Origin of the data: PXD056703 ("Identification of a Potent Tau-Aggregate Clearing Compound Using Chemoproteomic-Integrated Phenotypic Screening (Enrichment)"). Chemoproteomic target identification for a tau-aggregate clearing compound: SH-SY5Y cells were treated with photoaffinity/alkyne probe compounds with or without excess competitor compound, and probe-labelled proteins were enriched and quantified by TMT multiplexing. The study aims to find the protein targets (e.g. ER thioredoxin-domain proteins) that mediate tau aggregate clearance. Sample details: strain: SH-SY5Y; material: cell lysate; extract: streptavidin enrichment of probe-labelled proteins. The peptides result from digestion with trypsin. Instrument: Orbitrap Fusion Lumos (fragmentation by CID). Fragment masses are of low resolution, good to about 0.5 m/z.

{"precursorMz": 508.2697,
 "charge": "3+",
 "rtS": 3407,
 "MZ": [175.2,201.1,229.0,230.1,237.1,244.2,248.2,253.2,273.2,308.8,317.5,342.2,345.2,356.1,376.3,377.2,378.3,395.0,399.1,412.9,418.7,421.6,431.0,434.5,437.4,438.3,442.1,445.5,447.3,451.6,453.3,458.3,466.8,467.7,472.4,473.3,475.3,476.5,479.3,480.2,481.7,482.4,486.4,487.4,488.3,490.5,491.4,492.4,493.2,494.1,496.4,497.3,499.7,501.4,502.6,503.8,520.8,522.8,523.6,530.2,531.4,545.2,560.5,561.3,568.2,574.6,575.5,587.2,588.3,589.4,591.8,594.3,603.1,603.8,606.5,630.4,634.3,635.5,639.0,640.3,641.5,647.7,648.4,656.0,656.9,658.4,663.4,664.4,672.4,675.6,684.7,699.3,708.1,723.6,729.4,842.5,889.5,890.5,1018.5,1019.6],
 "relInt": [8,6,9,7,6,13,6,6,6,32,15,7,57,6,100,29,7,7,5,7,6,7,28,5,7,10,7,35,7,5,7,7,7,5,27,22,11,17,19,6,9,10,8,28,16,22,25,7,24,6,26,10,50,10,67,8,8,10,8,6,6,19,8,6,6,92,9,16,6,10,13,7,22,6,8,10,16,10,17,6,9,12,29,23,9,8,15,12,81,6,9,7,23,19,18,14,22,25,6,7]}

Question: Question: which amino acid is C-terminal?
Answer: Residue: lysine (K).

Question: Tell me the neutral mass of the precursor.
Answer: The value is 1521.787 Da, the product of (m/z − 1.00728) and 3.

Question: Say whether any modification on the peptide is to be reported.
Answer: Yes (a TMT 6/10/11-plex tag on K11).

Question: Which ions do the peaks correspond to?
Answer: a2+ 201.1; b2+ 229.0; b3+ 342.2; y1+ 376.3; y1+ iso1 377.2; y5++ 431.0; b8++ 445.5; b4+ 479.3; b4+ iso1 480.2; y2-H2O+ 487.4; precursor-H2O+++ 502.6; y7++ 522.8; b10++ 574.6; y3+ 634.3; y9++ 647.7; b6+ 663.4; b8+ 889.5; b9+ 1018.5

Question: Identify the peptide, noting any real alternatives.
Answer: DLLHPSPEEEK[TMT6plex] (near certain)

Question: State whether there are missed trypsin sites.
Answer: It has none.

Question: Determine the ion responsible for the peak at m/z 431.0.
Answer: The signal at m/z 431.0 corresponds to y5++, namely the last 5 residues (PEEEK), charge 2+.

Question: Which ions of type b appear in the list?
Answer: b2, b3, b4, b6, b8, b9 and b10.

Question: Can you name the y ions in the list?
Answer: y1, y3, y5, y7 and y9.